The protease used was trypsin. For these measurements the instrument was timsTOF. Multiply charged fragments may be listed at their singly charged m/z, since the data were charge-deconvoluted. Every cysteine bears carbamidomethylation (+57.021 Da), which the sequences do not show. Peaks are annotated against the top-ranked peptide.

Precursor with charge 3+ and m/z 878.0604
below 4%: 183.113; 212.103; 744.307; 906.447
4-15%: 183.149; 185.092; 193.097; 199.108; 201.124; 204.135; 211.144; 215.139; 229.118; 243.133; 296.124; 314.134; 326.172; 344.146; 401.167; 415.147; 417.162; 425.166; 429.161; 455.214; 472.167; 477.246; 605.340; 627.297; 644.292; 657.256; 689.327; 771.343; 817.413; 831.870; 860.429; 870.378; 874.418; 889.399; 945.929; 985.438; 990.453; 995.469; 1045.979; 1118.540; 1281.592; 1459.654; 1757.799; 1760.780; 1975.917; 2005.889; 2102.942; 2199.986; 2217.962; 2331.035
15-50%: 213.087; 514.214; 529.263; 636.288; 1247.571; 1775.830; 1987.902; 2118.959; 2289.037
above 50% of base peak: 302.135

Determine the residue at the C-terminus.
The residue is alanine (A).

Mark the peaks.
{"183.15": "internal IP-CO", "185.09": "internal DP-CO", "199.11": "internal PT", "201.12": "a2+", "211.14": "internal IP", "213.09": "internal DP", "229.12": "b2+", "296.12": "internal DPT-H2O", "302.14": "y3+", "314.13": "internal DPT", "326.17": "internal IPD", "344.15": "b3+", "401.17": "internal PTDS", "417.16": "y4+", "425.17": "internal PDPD", "429.16": "internal DDPT", "477.25": "internal PEHI", "514.21": "y5+", "529.26": "internal PTDSK", "627.30": "y6+", "689.33": "internal PEHIPD", "744.31": "b7+", "870.38": "b15++", "990.45": "y9+", "1045.98": "y18++", "1118.54": "y10+", "1760.78": "y15+", "1975.92": "y17+", "2005.89": "b17+", "2118.96": "b18+", "2289.04": "y20+", "2331.04": "b20+"}

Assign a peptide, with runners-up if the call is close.
IDDPTDSKPEDWDKPEHIPDPDA, probability 0.99